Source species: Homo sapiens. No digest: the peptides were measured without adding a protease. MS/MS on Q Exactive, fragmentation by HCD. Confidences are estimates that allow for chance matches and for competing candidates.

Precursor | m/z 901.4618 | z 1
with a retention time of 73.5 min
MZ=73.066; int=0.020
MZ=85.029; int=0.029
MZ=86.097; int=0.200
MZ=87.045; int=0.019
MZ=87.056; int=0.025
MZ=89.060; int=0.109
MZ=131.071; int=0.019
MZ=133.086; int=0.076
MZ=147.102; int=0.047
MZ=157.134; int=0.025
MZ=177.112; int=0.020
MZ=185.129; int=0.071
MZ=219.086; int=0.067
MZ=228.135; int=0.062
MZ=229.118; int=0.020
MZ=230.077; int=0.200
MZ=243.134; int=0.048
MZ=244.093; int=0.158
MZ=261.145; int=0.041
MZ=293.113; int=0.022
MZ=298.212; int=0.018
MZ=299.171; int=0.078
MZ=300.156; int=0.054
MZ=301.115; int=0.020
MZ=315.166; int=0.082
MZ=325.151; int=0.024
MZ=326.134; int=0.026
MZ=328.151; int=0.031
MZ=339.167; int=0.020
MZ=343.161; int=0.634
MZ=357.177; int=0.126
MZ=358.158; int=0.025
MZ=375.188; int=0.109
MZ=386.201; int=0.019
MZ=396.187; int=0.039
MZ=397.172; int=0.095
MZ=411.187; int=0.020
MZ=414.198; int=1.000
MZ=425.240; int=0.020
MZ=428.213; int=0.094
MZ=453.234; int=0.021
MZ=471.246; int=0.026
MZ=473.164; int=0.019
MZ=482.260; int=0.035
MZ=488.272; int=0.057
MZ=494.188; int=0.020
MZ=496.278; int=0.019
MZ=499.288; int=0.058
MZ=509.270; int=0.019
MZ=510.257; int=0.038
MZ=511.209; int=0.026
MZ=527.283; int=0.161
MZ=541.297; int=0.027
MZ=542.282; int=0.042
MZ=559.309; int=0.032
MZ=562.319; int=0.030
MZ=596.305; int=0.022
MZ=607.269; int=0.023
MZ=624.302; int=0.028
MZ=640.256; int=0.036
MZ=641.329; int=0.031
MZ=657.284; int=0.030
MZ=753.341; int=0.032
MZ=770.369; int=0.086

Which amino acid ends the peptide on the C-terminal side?
L/I (leucine or isoleucine).

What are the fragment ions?
imm L/I = 86.097, a1 = 87.056, IA-CO internal = 157.134, IA internal = 185.129, IN internal = 228.135, DI internal = 229.118, b2 = 230.077, y2-H2O = 243.134, NE internal = 244.093, y2 = 261.145, IAI internal = 298.212, AIN internal = 299.171, DIA internal = 300.156, a3 = 315.166, b3 = 343.161, y3-H2O = 357.177, y3 = 375.188, a4 = 386.201, b4-H2O = 396.187, b4-NH3 = 397.172, b4 = 414.198, AINE internal = 428.213, y4-NH3 = 471.246, y4 = 488.272, a5 = 499.288, b5-H2O = 509.270, b5-NH3 = 510.257, b5 = 527.283, y5-H2O = 541.297, y5-NH3 = 542.282, y5 = 559.309, b6-NH3 = 624.302, b6 = 641.329, b7-NH3 = 753.341, b7 = 770.369

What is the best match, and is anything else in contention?
#1 NDIAINEL	99%

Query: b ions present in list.
b2, b3, b4, b5, b6 and b7.